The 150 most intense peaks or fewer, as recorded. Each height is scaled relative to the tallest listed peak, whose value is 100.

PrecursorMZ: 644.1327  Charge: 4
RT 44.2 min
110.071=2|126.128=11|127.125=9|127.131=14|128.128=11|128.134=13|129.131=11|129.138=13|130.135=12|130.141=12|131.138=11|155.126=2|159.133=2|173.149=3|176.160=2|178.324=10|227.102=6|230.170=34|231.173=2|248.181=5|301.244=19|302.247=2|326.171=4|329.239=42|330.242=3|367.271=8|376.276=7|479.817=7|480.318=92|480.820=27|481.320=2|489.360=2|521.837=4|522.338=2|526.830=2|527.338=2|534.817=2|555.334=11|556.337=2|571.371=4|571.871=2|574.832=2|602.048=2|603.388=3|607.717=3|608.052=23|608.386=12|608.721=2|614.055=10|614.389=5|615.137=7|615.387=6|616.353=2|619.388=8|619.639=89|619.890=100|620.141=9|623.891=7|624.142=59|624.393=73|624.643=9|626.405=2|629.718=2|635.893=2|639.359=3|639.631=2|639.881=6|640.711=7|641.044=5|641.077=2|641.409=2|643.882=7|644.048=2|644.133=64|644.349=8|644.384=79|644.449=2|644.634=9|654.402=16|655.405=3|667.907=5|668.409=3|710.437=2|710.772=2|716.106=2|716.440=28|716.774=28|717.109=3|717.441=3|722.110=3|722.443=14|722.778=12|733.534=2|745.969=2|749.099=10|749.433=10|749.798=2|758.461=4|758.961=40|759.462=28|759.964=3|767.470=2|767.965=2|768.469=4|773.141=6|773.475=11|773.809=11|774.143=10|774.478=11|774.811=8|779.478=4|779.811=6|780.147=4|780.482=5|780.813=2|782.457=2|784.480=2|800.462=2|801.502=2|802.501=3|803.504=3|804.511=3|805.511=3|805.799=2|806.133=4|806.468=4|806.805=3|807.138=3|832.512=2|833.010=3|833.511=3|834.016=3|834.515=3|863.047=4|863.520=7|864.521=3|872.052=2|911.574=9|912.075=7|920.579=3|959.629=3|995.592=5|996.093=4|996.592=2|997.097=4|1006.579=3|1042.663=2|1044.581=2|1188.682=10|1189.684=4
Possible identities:
#1 [+229.1629]-VPEVPPK[+229.1629]EVT[+79.9663]PEK[+229.1629]K[+229.1629]	very strong, 99%
Chemical formula: C104[13C]16H202N21[15N]4O33P | Calculated monoisotopic mass: 2572.5053 Da | Intensity explained: 62% | Bonds covered: 8 of 13 | Source protein: Titin (Ttn, A2ASS6) | Organism: Mus musculus | Stretches of unproven order: P2-E3, P5-K7, V9-T10, P11-E12
Annotated peaks:
mz,ion
619.89,parent-H3PO4++++ 13C
480.32,y4++
619.64,parent-H3PO4++++
644.38,parent++++ 13C
644.13,parent++++
329.24,b1
758.96,b10-H3PO4++
230.17,cleaved tag
759.46,b10-H3PO4++ 13C
480.82,y4++ 13C
301.24,a1
654.40,b4
127.13,tag reporter
129.14,tag reporter
128.13,tag reporter
130.14,tag reporter
130.14,tag reporter
128.13,tag reporter
555.33,b3
126.13,tag reporter
129.13,tag reporter
131.14,tag reporter
749.43,y13+++ 13C
749.10,y13+++
620.14,parent-H3PO4++++ 13C2
911.57,y10-H3PO4++
127.13,tag reporter
644.63,parent++++ 13C2
367.27,y2++
376.28,y1
640.71,y10+++
912.08,y10-H3PO4++ 13C
639.88,parent-NH3++++
227.10,internal PE
780.48,internal PPK[+229.1629]EV
667.91,b8++
641.04,y10+++ 13C
863.05,y9-H3PO4++
326.17,internal PEV
521.84,y5-H3PO4++
571.37,y6-H3PO4++
330.24,b1 13C
603.39,b7++
655.41,b4 13C
668.41,b8++ 13C
759.96,b10-H3PO4++ 13C2
959.63,y4
626.41,a4
231.17,cleaved tag 13C
556.34,b3 13C
635.89,y7-H3PO4++
639.63,parent-H2O++++
481.32,y4++ 13C2
522.34,y5-H3PO4++ 13C
302.25,a1 13C
571.87,y6-H3PO4++ 13C
1042.66,y5-H3PO4
733.53,y2
527.34,a3

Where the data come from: Species of origin: Mus musculus. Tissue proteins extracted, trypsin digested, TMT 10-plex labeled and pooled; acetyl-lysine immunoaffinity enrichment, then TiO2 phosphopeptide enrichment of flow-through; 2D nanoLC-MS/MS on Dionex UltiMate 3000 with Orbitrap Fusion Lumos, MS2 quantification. Recorded for this sample: strain: C57BL/6J; material: quadriceps muscle; extract: TiO2 phosphopeptide enrichment (acetyl-lysine flow-through); sex: male; mixed groups: young, aged, aged + Corylin, pooled reference. Cleaved with trypsin. These spectra were measured on Orbitrap Fusion Lumos.